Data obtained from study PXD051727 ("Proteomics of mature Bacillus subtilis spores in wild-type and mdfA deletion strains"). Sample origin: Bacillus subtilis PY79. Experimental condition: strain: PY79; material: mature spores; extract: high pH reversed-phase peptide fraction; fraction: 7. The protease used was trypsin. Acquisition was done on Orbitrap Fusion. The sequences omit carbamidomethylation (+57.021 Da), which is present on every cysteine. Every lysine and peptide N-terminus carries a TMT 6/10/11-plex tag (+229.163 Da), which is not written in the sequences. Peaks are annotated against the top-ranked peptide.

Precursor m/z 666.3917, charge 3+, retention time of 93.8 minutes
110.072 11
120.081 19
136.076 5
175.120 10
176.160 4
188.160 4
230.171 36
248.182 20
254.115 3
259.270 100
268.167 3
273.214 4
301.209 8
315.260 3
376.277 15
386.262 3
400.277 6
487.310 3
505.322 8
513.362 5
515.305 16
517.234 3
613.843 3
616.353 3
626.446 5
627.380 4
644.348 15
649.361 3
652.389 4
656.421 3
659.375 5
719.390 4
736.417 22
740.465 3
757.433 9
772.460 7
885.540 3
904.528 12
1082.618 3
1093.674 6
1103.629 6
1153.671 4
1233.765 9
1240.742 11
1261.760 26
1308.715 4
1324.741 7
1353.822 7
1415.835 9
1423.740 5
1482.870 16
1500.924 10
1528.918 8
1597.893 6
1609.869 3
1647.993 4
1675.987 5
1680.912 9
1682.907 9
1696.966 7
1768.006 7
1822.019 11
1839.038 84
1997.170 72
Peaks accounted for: 120.081 Imm-F; 175.120 y(1); 230.171 whole tag; 268.167 int. PGL; 273.214 a(1); 301.209 b(1); 400.277 b(2); 487.310 a(3); 515.305 b(3); 616.353 a(4); 644.348 b(4); 719.390 y(6)-NH3; 736.417 y(6); 757.433 b(5); 1093.674 y(7); 1233.765 a(7); 1240.742 y(8); 1261.760 b(7); 1353.822 y(9); 1415.835 b(9); 1482.870 y(10); 1500.924 a(10); 1528.918 b(10); 1597.893 y(11); 1647.993 a(11); 1675.987 b(11); 1696.966 y(12); 1997.170 precursor
Possible sequences:
1) AVDEIFKPGLFFR, 99%
Formula: C91[13C]8H151N19[15N]2O22 | Precursor error: -0.9 ppm | Cleavages seen: 11 of 12 | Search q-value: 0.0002 | Residues whose order the peaks leave open: P8-G9